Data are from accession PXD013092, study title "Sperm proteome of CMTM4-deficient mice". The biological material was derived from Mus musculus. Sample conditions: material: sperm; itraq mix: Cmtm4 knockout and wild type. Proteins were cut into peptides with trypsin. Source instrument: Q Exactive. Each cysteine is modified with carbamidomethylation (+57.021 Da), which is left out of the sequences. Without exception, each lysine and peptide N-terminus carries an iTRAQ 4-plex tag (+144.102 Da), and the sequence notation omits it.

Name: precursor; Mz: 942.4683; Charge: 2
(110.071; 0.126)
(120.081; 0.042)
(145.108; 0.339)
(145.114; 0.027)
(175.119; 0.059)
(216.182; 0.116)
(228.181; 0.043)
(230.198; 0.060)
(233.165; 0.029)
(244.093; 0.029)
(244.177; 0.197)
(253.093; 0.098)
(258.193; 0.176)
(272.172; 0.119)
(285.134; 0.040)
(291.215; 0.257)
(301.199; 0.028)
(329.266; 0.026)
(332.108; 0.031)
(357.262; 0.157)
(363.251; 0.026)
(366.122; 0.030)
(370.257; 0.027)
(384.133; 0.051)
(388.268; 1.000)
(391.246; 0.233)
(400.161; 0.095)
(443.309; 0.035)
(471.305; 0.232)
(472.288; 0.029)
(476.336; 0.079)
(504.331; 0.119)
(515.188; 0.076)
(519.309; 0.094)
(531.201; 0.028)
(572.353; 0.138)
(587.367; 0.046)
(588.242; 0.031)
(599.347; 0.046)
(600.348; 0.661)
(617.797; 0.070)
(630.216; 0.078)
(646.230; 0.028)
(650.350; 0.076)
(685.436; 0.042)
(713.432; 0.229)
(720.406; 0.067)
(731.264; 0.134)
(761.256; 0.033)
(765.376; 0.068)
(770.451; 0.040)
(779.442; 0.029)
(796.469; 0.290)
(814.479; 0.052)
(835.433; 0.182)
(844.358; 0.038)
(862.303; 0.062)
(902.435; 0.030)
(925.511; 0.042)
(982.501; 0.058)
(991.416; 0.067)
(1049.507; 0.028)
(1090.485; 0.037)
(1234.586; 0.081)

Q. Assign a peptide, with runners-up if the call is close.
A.
1) VFITDDFHDMMPK - high

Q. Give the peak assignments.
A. immonium H at 110.071 | immonium F at 120.081 | cleaved tag at 145.108 | a1 at 216.182 | b1 at 244.177 | int HD at 253.093 | int FH at 285.134 | y1 at 291.215 | int TDD at 332.108 | a2 at 363.251 | y2-18 at 370.257 | int HDM at 384.133 | y2 at 388.268 | b2 at 391.246 | int DFH at 400.161 | a3 at 476.336 | b3 at 504.331 | int DDFH at 515.188 | y3 at 519.309 | int FHDM at 531.201 | b4-18 at 587.367 | b9^2 at 617.797 | y4 at 650.350 | b5 at 720.406 | y5 at 765.376 | b6 at 835.433 | y6 at 902.435 | b7 at 982.501 | y7 at 1049.507 | b9 at 1234.586

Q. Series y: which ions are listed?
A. y1, y2, y3, y4, y5, y6 and y7.

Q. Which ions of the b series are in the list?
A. b1, b2, b3, b5, b6, b7 and b9.

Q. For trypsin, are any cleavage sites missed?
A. There are none.

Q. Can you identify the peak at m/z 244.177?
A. Ion: b1. m/z: 244.177. Corresponds to the first residue (V), charge 1+.